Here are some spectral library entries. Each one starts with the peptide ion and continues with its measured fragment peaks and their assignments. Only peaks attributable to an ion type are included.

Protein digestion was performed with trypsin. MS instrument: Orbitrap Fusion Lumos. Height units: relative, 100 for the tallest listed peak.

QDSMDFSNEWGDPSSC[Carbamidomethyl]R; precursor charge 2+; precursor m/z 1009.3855
* 104.052 -> 2 imm M
* 120.080 -> 1 imm F
* 175.119 -> 6 y1
* 216.098 -> 1 a2
* 226.082 -> 3 b2-18
* 227.064 -> 3 b2-17
* 235.107 -> 2 FS internal
* 244.092 -> 6 b2
* 247.073 -> 2 MD internal
* 313.113 -> 4 b3-18
* 314.097 -> 4 b3-17
* 318.123 -> 2 y2-17
* 331.124 -> 7 b3
* 334.106 -> 4 DSM internal
* 335.148 -> 2 y2
* 405.155 -> 2 y3-17
* 422.181 -> 2 y3
* 444.156 -> 2 b4-18
* 445.141 -> 2 b4-17
* 559.180 -> 6 b5-18
* 560.165 -> 8 b5-17
* 577.190 -> 1 b5
* 588.257 -> 4 y5-18
* 589.239 -> 8 y5-17
* 606.265 -> 100 y5
* 721.292 -> 2 y6
* 778.310 -> 9 y7
* 964.392 -> 15 y8
* 1037.351 -> 2 b9-17
* 1093.427 -> 5 y9
* 1207.468 -> 3 y10
* 1294.510 -> 11 y11
* 1441.584 -> 7 y12
Chance of being right: 0.99

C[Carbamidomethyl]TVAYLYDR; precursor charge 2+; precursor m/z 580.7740
* 133.043 -> 14 a1
* 136.076 -> 6 imm Y
* 143.118 -> 1 VA-28 internal
* 158.092 -> 2 y1-17
* 171.112 -> 2 VA internal
* 173.128 -> 3 TV-28 internal
* 175.119 -> 24 y1
* 201.123 -> 1 TV internal
* 207.113 -> 1 AY-28 internal
* 234.090 -> 28 a2
* 235.108 -> 2 AY internal
* 244.075 -> 31 b2-18
* 249.160 -> 2 YL-28 internal
* 262.085 -> 25 b2
* 273.119 -> 3 y2-17
* 277.154 -> 3 YL internal
* 290.145 -> 3 y2
* 333.158 -> 2 a3
* 334.176 -> 3 VAY internal
* 343.142 -> 26 b3-18
* 348.191 -> 3 AYL internal
* 361.154 -> 14 b3
* 414.180 -> 2 b4-18
* 432.190 -> 5 b4
* 436.181 -> 8 y3-17
* 447.258 -> 1 VAYL internal
* 453.208 -> 15 y3
* 549.266 -> 3 y4-17
* 566.292 -> 27 y4
* 712.330 -> 2 y5-17
* 729.355 -> 54 y5
* 783.366 -> 2 y6-17
* 800.392 -> 100 y6
* 882.434 -> 2 y7-17
* 899.460 -> 82 y7
* 1000.508 -> 14 y8
Chance of being right: 0.99

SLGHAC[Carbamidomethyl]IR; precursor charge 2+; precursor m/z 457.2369
* 110.071 -> 25 imm H
* 112.086 -> 2 imm R-17
* 157.109 -> 3 y1-18
* 158.092 -> 7 y1-17
* 167.092 -> 16 GH-28 internal
* 173.128 -> 80 a2
* 175.119 -> 42 y1
* 195.087 -> 19 GH internal
* 201.123 -> 15 b2
* 232.074 -> 2 AC[Carbamidomethyl] internal
* 266.125 -> 3 GHA internal
* 271.175 -> 3 y2-17
* 288.202 -> 6 y2
* 328.667 -> 48 y5^2
* 345.161 -> 2 AC[Carbamidomethyl]I internal
* 357.177 -> 53 y6^2
* 367.208 -> 6 a4
* 395.203 -> 4 b4
* 413.719 -> 11 y7^2
* 431.208 -> 4 y3-17
* 448.234 -> 36 y3
* 466.241 -> 4 b5
* 519.269 -> 82 y4
* 656.328 -> 21 y5
* 696.324 -> 6 y6-17
* 713.349 -> 100 y6
* 739.346 -> 3 b7
Chance of being right: 0.99

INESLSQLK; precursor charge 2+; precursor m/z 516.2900
* 129.102 -> 12 y1-18
* 130.085 -> 5 y1-17
* 147.113 -> 10 y1
* 173.128 -> 8 SL-28 internal
* 183.113 -> 21 SL-18 internal
* 189.086 -> 8 ES-28 internal
* 199.071 -> 21 ES-18 internal
* 200.139 -> 12 a2
* 201.123 -> 10 SL internal
* 211.107 -> 18 b2-17
* 216.097 -> 13 SQ internal
* 217.081 -> 13 ES internal
* 226.082 -> 8 NE-18 internal
* 228.134 -> 37 b2
* 244.092 -> 16 NE internal
* 260.196 -> 20 y2
* 312.155 -> 31 ESL-18 internal
* 329.180 -> 9 a3
* 330.164 -> 10 ESL internal
* 340.149 -> 5 b3-17
* 357.176 -> 8 b3
* 371.229 -> 7 y3-17
* 388.255 -> 11 y3
* 416.215 -> 6 SLSQ internal
* 427.179 -> 7 b4-17
* 475.286 -> 48 y4
* 675.402 -> 72 y6
* 786.432 -> 19 y7-18
* 804.444 -> 90 y7
* 901.453 -> 28 y8-17
* 918.487 -> 100 y8
Chance of being right: 0.99

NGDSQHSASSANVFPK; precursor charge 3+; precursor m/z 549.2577
* 110.071 -> 57 imm H
* 120.080 -> 22 imm F
* 129.102 -> 29 y1-18
* 130.086 -> 11 y1-17
* 144.076 -> 11 a2
* 147.112 -> 19 y1
* 159.076 -> 6 SA internal
* 172.071 -> 15 b2
* 216.098 -> 8 SQ internal
* 226.155 -> 20 y2-18
* 244.165 -> 100 y2
* 287.099 -> 5 b3
* 353.155 -> 7 SQH internal
* 372.189 -> 5 SANV internal
* 391.231 -> 30 y3
* 490.302 -> 10 y4
* 521.710 -> 6 b11^2
* 572.791 -> 22 y11^2
* 604.339 -> 25 y5
* 628.314 -> 7 y12-17^2
* 675.381 -> 17 y6
* 680.339 -> 14 y13^2
* 709.253 -> 8 b7-17
* 762.410 -> 25 y7
* 849.454 -> 18 y8
* 920.478 -> 9 y9
* 1007.519 -> 20 y10
* 1144.568 -> 6 y11
* 1531.712 -> 24 y15
Chance of being right: 0.99

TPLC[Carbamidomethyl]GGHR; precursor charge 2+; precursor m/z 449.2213
* 110.071 -> 5 imm H
* 171.112 -> 30 a2
* 175.119 -> 17 y1
* 183.149 -> 24 PL-28 internal
* 199.107 -> 22 b2
* 211.145 -> 11 PL internal
* 426.221 -> 26 y4
* 586.249 -> 100 y5
* 699.334 -> 72 y6
* 796.381 -> 67 y7
Chance of being right: 0.99